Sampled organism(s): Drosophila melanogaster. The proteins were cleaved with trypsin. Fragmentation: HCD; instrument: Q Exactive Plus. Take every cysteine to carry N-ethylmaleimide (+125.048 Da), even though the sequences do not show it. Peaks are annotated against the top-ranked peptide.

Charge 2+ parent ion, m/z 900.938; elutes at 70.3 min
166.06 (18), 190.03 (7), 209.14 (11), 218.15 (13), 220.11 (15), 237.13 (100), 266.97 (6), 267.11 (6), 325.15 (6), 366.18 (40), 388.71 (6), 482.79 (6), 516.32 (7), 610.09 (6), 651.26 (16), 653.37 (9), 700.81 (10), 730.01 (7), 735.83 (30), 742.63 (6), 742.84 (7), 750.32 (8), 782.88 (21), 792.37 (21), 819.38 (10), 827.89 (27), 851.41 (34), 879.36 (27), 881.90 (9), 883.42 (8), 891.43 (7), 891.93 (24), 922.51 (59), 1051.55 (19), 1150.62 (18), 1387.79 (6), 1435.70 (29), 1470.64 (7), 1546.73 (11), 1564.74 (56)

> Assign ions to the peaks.
209.14 [a2]; 218.15 [y2]; 237.13 [b2]; 267.11 [HE internal]; 366.18 [b3]; 516.32 [y5]; 651.26 [b5]; 653.37 [y6]; 735.83 [b13^2]; 750.32 [b6]; 782.88 [y14^2]; 792.37 [b14^2]; 819.38 [b15-NH3^2]; 827.89 [b15^2]; 851.41 [y15^2]; 879.36 [b7]; 891.93 [precursor-H2O^2]; 922.51 [y9]; 1051.55 [y10]; 1150.62 [y11]; 1435.70 [y13]; 1470.64 [b13]; 1546.73 [y14-H2O]; 1564.74 [y14]

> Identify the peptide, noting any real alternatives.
{"VHEGCVEPATHNALAK": 0.99}

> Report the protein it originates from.
Clathrin heavy chain (Chc, P29742), residues 867 to 882.

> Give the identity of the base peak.
It is b2 at m/z 237.13: the first 2 residues (VH), charge 1+.

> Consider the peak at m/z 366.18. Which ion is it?
m/z 366.18 is labelled b3, which refers to the first 3 residues (VHE), charge 1+.

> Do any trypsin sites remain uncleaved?
Count: 0.